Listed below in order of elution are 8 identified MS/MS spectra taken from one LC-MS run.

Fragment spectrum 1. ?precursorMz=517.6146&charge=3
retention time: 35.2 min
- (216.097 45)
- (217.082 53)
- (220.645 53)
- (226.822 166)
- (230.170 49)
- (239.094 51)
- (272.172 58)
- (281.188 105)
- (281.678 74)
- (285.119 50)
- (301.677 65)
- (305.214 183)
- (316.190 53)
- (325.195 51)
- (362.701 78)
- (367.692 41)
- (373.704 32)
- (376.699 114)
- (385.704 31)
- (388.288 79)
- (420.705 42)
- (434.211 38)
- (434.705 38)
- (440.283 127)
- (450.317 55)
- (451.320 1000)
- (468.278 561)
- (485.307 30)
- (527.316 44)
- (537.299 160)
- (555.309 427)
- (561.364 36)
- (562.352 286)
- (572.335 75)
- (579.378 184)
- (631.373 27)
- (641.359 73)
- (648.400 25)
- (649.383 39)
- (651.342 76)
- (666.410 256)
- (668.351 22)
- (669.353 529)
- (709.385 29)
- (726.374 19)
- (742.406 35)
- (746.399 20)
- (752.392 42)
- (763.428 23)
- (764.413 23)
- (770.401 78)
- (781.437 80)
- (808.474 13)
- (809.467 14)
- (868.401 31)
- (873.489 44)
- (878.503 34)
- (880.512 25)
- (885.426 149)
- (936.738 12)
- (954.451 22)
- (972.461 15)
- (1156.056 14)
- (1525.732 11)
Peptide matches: {"[+304.2071]-YSNTDSQK[+304.2071]": "very high"}
Identified fragments:
* 451.320 = y1
* 579.378 = y2
* 666.410 = y3
* 781.437 = y4
* 468.278 = b1
* 555.309 = b2
* 669.353 = b3
* 770.401 = b4
* 885.426 = b5
* 972.461 = b6
* 561.364 = y2-H2O
* 562.352 = y2-NH3
* 281.678 = y2-NH3++
* 648.400 = y3-H2O
* 649.383 = y3-NH3
* 325.195 = y3-NH3++
* 763.428 = y4-H2O
* 764.413 = y4-NH3
* 537.299 = b2-H2O
* 651.342 = b3-H2O
* 752.392 = b4-H2O
* 868.401 = b5-NH3
* 954.451 = b6-H2O
* 440.283 = a1
* 527.316 = a2
* 641.359 = a3
* 742.406 = a4
* 216.097 = internal NT
* 217.082 = internal TD
* 305.214 = tag ion

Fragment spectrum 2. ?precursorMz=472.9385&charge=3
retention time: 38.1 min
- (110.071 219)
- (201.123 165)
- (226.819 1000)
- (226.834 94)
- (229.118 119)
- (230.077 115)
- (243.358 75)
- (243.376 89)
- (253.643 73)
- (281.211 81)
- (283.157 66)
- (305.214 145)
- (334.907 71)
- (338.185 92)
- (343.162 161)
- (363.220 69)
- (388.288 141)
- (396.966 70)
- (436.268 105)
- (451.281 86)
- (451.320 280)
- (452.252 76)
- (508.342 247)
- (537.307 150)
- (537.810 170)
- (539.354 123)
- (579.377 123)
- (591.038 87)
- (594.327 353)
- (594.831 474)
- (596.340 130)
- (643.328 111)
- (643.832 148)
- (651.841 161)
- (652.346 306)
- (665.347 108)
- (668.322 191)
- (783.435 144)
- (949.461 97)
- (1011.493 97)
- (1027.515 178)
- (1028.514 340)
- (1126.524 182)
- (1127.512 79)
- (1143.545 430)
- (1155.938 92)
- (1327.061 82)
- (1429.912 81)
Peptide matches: {"[+304.2071]-M[+15.9949]SEVAAGK[+304.2071]": "high"}
Identified fragments:
* 451.320 = y1
* 508.342 = y2
* 579.377 = y3
* 452.252 = b1
* 668.322 = b3
* 305.214 = tag ion

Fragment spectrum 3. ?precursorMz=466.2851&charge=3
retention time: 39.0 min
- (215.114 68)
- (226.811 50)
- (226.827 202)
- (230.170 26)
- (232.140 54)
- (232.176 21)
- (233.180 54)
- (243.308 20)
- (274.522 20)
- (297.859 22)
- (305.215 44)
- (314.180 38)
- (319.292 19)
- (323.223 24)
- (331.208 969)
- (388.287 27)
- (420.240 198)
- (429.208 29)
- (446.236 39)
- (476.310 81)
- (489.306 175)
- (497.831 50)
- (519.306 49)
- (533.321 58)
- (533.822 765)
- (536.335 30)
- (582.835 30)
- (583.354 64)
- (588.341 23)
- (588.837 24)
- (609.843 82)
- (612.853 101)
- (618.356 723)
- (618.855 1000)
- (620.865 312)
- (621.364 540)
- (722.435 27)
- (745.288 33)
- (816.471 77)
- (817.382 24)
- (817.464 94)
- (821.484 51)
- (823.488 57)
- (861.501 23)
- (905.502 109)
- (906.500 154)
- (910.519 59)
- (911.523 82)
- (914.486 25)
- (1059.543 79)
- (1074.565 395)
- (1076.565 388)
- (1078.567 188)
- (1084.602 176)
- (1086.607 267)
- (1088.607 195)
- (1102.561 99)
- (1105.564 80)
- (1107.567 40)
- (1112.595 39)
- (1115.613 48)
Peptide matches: {"[+304.2071]-DVK[+304.2071]DVGR": "very high"}
Identified fragments:
* 232.140 = y2
* 331.208 = y3
* 446.236 = y4
* 489.306 = y6++
* 420.240 = b1
* 519.306 = b2
* 476.310 = b3++
* 533.822 = b4++
* 583.354 = b5++
* 215.114 = y2-NH3
* 314.180 = y3-NH3
* 429.208 = y4-NH3
* 305.215 = tag ion

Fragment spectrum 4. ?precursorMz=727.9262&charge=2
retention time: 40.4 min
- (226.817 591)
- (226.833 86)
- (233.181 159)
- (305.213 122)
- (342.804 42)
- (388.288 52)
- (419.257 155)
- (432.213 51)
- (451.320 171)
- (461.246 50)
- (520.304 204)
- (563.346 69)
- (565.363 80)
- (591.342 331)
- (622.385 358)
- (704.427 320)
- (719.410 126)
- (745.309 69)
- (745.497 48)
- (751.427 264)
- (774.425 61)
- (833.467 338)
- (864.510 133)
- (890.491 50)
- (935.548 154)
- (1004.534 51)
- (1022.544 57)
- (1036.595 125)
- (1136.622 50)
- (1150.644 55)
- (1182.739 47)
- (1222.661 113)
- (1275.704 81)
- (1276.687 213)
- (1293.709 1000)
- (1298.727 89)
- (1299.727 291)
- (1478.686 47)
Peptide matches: {"[+304.2071]-NTAIEGNK[+304.2071]": "very high"}
Identified fragments:
* 451.320 = y1
* 565.363 = y2
* 622.385 = y3
* 751.427 = y4
* 864.510 = y5
* 935.548 = y6
* 1036.595 = y7
* 419.257 = b1
* 520.304 = b2
* 591.342 = b3
* 704.427 = b4
* 833.467 = b5
* 890.491 = b6
* 1004.534 = b7
* 563.346 = a3
* 719.410 = precursor-NH3++
* 305.213 = tag ion

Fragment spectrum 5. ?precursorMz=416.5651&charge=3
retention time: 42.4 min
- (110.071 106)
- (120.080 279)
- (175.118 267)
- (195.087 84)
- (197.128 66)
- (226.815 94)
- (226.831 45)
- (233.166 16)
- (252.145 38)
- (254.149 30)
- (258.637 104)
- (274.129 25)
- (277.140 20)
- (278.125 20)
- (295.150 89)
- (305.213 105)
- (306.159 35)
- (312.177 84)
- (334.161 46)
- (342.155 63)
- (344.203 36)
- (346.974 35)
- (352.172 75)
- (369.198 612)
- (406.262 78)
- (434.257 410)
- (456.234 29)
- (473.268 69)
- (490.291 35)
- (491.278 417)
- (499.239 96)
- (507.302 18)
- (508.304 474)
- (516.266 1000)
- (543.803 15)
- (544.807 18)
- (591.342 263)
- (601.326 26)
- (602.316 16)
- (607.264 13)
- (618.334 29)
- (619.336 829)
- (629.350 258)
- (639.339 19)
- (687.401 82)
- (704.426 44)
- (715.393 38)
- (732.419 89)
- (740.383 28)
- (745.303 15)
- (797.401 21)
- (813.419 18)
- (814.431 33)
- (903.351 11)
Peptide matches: {"[+304.2071]-EGQIFGHR": "very high"}
Identified fragments:
* 175.118 = y1
* 312.177 = y2
* 369.198 = y3
* 516.266 = y4
* 258.637 = y4++
* 629.350 = y5
* 814.431 = y7
* 434.257 = b1
* 491.278 = b2
* 619.336 = b3
* 732.419 = b4
* 295.150 = y2-NH3
* 352.172 = y3-NH3
* 499.239 = y4-NH3
* 740.383 = y6-NH3
* 797.401 = y7-NH3
* 473.268 = b2-H2O
* 601.326 = b3-H2O
* 715.393 = b4-NH3
* 406.262 = a1
* 591.342 = a3
* 704.426 = a4
* 195.087 = internal GH
* 342.155 = internal FGH
* 110.071 = imm H
* 120.080 = imm F
* 305.213 = tag ion

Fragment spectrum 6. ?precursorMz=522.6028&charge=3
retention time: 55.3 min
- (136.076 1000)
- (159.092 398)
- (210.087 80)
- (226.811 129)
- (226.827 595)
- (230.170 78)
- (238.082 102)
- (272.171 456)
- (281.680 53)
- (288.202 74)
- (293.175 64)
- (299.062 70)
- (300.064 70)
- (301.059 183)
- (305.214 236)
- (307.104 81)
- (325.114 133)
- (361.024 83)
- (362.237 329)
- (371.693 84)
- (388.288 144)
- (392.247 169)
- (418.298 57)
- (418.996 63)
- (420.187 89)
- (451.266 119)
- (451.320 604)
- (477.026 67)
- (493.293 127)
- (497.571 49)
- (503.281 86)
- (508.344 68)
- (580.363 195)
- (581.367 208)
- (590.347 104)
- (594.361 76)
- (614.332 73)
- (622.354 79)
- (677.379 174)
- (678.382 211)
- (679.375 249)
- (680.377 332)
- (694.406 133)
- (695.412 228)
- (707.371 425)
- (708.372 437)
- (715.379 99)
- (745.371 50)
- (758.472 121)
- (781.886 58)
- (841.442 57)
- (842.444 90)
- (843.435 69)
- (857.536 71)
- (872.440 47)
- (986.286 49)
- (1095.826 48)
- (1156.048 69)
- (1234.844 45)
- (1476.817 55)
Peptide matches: {"[+304.2071]-GPYNDTYYIR": "very high"}
Identified fragments:
* 288.202 = y2
* 451.266 = y3
* 614.332 = y4
* 715.379 = y5
* 362.237 = b1
* 622.354 = b3
* 594.361 = a3
* 136.076 = imm Y
* 305.214 = tag ion

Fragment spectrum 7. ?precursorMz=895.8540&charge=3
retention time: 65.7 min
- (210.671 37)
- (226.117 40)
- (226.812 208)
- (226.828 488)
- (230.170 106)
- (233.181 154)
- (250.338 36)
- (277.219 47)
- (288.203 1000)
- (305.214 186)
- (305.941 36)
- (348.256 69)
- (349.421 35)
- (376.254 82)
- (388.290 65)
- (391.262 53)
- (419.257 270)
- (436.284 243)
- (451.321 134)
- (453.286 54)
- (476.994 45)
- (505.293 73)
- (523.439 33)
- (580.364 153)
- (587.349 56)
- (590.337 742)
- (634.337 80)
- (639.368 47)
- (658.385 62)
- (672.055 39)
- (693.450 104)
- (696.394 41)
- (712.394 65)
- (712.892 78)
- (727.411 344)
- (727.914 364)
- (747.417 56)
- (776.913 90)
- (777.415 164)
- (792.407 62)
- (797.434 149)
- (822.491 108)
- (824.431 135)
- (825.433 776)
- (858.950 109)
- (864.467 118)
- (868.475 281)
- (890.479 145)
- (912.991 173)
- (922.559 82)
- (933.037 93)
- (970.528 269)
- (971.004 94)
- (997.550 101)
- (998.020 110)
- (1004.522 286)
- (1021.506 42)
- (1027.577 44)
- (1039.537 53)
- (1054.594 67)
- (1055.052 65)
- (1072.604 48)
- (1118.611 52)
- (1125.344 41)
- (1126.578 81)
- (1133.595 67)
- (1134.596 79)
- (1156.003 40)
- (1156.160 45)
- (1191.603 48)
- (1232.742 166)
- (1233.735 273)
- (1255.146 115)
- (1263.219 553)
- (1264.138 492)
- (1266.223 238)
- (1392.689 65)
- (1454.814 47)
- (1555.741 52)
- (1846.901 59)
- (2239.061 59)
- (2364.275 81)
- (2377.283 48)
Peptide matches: {"[+304.2071]-AEESAQTK[+304.2071]PTLVELEK[+304.2071]": "high"}
Identified fragments:
* 451.321 = y1
* 580.364 = y2
* 693.450 = y3
* 822.491 = y4
* 1232.742 = y8
* 376.254 = b1
* 505.293 = b2
* 634.337 = b3
* 792.407 = b5
* 1021.506 = b7
* 727.411 = b8++
* 348.256 = a1
* 305.214 = tag ion
* 727.914 = b8++ isotope

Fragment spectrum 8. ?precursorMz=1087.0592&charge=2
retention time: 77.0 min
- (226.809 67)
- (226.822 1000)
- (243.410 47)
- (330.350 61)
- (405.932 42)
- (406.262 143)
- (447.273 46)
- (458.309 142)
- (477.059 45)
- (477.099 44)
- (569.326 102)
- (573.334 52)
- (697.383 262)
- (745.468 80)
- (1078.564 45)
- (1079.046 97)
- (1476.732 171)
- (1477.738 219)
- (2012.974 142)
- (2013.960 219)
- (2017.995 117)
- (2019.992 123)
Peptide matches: {"[+304.2071]-TYQPFESTVNEDLLGR": "high"}
Identified fragments:
* 458.309 = y4
* 573.334 = y5
* 1476.732 = y13
* 406.262 = b1
* 569.326 = b2
* 697.383 = b3
* 1477.738 = y13 isotope

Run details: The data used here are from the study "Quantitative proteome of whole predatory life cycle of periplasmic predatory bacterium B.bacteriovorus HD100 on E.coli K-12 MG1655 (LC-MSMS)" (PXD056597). The sample material stems from Bdellovibrio bacteriovorus HD100. Protease for the digest: trypsin. Instrument for these spectra: Orbitrap Fusion Lumos.